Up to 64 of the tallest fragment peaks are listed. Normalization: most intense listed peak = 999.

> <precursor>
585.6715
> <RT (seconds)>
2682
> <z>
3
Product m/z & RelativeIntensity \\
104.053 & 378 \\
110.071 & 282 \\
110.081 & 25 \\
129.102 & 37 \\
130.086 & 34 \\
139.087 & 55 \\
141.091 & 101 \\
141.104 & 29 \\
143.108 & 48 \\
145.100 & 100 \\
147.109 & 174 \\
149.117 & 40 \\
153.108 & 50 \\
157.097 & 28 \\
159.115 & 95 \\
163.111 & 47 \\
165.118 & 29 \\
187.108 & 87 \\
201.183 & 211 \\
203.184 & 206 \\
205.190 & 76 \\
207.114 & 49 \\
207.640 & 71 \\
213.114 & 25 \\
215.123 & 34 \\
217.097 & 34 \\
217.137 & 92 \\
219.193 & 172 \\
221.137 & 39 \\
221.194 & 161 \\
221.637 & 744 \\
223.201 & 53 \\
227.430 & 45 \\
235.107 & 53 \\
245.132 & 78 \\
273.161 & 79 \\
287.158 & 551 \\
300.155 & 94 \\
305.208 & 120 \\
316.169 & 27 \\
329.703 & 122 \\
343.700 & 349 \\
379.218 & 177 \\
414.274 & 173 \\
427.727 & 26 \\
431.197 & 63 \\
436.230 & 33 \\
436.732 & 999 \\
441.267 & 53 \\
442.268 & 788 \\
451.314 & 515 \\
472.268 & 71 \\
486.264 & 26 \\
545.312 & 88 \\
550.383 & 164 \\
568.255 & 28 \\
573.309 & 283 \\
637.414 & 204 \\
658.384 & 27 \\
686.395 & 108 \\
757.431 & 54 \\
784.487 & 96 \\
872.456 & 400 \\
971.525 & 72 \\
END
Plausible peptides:
* [+304.2054]-HMLADVFSVK[+304.2054] [99%]
PTMs: an iTRAQ 8-plex tag on the N-terminus and an iTRAQ 8-plex tag on K10 | Chemical formula: C66[13C]14H131N19[15N]2O20S | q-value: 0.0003 | Source protein: Translin-associated protein X (TSNAX, A0A452EAM4) | Position in protein: 270-279
Assigned peaks:
436.73  b5++
442.27  b1
221.64  b1++
287.16  b2++
451.31  y1
872.46  b5
104.05  imm M
343.70  b3++
573.31  b2
110.07  imm H
637.41  y3
379.22  b4++
414.27  a1
550.38  y2
305.21  whole tag
686.40  b3
784.49  y4
300.16  int(LAD)
217.14  int(ML-CO)
545.31  a2
187.11  int(SV)
245.13  int(ML)
971.53  b6
431.20  int(MLAD)
757.43  b4
235.11  int(FS)
207.11  int(FS-CO)
217.10  int(FS-H2O)
316.17  int(MLA)
427.73  b5-H2O++
486.26  b6++

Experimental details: The sample is from Capra hircus. Enzyme: trypsin. The mass spectrometer used for acquisition was Q Exactive HF.